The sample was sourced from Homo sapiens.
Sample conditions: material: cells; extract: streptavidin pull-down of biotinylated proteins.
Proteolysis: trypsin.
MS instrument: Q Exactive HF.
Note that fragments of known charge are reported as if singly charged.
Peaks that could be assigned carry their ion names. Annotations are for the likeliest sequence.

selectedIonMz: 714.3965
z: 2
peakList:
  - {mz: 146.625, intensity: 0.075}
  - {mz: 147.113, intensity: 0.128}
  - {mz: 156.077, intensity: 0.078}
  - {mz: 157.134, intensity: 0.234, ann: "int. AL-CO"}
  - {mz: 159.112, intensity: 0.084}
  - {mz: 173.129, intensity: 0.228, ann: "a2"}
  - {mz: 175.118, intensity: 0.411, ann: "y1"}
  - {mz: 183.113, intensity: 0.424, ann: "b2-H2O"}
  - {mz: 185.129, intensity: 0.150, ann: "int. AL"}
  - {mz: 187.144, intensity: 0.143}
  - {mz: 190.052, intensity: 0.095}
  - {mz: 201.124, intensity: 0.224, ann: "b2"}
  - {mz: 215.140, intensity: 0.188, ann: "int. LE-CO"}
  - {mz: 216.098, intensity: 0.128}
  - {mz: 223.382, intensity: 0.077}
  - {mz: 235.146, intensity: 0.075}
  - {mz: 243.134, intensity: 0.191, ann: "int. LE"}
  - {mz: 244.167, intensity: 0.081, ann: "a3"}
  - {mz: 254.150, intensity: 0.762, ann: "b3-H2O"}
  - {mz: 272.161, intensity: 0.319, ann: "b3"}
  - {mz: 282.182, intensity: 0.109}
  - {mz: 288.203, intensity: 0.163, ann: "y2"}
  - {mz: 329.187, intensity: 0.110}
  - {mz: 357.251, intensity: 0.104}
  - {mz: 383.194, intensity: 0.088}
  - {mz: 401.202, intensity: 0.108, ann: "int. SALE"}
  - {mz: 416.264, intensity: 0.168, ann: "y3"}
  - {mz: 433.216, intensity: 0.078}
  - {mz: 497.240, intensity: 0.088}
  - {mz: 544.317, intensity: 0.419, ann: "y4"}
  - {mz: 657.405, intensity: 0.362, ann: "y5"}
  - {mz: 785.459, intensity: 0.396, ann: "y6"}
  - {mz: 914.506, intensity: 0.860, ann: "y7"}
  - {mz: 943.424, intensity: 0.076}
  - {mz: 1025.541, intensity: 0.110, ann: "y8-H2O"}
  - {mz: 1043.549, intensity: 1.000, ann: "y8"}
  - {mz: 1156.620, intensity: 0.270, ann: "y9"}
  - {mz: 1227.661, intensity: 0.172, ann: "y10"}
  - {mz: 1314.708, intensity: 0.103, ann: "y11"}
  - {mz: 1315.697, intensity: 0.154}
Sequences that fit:
1. ISALEEQLQQIR | confident, 99%
Mods: none
Formula: C61H106N18O21
Precursor error: +0.3 ppm
Matched intensity: 81%
Backbone bonds with an ion: 11 of 11
From protein: Keratin, type I cytoskeletal 10 (KRT10, P13645)